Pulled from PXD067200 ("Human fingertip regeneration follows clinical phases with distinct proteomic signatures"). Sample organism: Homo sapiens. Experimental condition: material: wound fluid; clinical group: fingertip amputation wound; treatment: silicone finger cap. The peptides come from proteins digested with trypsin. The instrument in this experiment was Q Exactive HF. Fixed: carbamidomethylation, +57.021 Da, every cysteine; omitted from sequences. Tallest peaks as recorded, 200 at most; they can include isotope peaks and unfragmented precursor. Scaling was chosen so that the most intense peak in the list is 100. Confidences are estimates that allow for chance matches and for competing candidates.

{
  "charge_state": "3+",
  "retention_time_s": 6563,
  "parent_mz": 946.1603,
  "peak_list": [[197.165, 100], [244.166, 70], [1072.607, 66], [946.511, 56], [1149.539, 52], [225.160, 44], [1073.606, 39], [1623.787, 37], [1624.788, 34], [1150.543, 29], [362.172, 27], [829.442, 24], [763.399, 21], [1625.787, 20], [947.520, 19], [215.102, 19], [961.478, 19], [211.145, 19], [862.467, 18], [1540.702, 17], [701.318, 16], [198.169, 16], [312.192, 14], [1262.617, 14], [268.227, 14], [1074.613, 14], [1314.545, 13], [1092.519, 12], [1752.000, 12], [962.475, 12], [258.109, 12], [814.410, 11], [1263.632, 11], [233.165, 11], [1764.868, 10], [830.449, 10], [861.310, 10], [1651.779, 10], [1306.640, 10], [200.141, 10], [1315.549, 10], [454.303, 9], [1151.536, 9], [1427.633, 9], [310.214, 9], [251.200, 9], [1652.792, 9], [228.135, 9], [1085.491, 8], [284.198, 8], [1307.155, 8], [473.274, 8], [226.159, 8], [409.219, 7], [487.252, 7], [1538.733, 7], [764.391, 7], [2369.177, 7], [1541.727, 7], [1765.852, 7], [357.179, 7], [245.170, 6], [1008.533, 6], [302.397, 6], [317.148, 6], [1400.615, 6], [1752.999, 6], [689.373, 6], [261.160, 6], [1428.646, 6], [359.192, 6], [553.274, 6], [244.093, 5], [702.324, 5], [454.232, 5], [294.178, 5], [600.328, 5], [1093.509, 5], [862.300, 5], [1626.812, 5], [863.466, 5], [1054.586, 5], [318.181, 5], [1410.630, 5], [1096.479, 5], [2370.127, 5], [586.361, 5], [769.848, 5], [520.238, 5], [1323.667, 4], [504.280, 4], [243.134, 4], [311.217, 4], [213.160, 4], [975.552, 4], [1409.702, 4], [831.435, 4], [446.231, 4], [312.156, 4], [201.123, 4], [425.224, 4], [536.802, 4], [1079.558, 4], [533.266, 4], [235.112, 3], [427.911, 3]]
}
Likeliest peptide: (+26)-VVSMDENFHPLNELIPLVYIQDPK [85%]
Mods: an acetaldehyde adduct on the N-terminus
Theoretical neutral mass: 2835.4517 Da
Error: +2.6 ppm
Share of listed intensity explained: 52%
Cleavages seen: 13 of 23
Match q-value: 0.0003
Protein's organism: Homo sapiens
Observed mass: 2835.459 Da
Annotated peaks:
- a2, 197.165
- a2 M+1, 198.169
- int(LN-CO), 200.141
- int(PL), 211.145
- int(LV), 213.160
- b2, 225.160
- int(LN), 228.135
- int(EL), 243.134
- int(EN), 244.093
- y2, 244.166
- y2 M+1, 245.170
- a3, 284.198
- b3-H2O, 294.178
- int(PLV), 310.214
- int(PLV) M+1, 311.217
- b3, 312.192
- int(LNE), 357.179
- y3, 359.192
- b4-H2O, 425.224
- int(PLNE), 454.232
- int(PLVY), 473.274
- y4, 487.252
- int(VYIQ), 504.280
- int(YIQD), 520.238
- y9^2+, 536.802
- int(PLVYI), 586.361
- y5, 600.328
- y6, 763.399
- b13^2+, 769.848
- y7, 862.467
- y7 M+1, 863.466
- y8, 975.552
- y9-H2O, 1054.586
- y9, 1072.607
- y9 M+1, 1073.606
- y9 M+2, 1074.613
- a14, 1623.787
- a14 M+1, 1624.788
- a14 M+2, 1625.787
- b14, 1651.779
- b14 M+1, 1652.792
- y15, 1752.000
- y15 M+1, 1752.999
- b15, 1764.868